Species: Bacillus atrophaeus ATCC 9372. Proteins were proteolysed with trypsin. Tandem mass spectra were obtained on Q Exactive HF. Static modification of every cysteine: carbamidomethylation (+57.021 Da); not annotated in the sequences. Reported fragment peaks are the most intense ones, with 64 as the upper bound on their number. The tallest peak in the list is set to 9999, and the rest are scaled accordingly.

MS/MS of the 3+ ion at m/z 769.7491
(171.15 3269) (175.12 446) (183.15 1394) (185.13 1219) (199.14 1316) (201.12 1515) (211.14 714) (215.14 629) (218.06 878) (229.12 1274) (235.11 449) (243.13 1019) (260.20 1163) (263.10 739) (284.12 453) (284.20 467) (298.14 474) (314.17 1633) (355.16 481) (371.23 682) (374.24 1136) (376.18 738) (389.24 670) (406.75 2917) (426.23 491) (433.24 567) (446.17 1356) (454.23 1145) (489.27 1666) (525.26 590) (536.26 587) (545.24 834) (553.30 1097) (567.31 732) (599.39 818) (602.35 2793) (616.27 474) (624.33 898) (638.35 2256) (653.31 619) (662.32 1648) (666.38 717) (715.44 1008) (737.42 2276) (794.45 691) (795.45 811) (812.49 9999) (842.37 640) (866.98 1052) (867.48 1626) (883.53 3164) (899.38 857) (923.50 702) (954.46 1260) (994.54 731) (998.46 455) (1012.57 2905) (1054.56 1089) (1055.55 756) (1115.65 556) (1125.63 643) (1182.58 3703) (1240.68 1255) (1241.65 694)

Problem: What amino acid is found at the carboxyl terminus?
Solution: Lysine, written K.

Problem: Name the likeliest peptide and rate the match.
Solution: IAVGPEAVGCIDIEAPIIDNLK (prob. 99%)

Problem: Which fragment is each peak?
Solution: y2 at 260.20 | y3 at 374.24 | y4 at 489.27 | y5 at 602.35 | y6 at 715.44 | y7 at 812.49 | y7^2+ at 406.75 | y8 at 883.53 | y9 at 1012.57 | y11 at 1240.68 | b2 at 185.13 | b3 at 284.20 | b6 at 567.31 | b7 at 638.35 | b8 at 737.42 | b9 at 794.45 | b10 at 954.46 | b12 at 1182.58 | PI-CO internal at 183.15 | ID-CO internal at 201.12 | PI internal at 211.14 | IE-CO internal at 215.14 | GC internal at 218.06 | ID internal at 229.12 | IE internal at 243.13 | GPE internal at 284.12 | PEA internal at 298.14 | IEA internal at 314.17 | GPEA internal at 355.16 | GCID internal at 446.17 | PEAVG internal at 454.23 | PIIDN internal at 553.30

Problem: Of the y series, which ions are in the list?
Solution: y2, y3, y4, y5, y6, y7, y8, y9 and y11.

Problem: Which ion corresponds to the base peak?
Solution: m/z: 812.49 | Ion: y7 | Description: the last 7 residues (PIIDNLK), charge 1+

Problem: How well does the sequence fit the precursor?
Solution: The computed m/z is 769.7470; the error is therefore +2.7 ppm.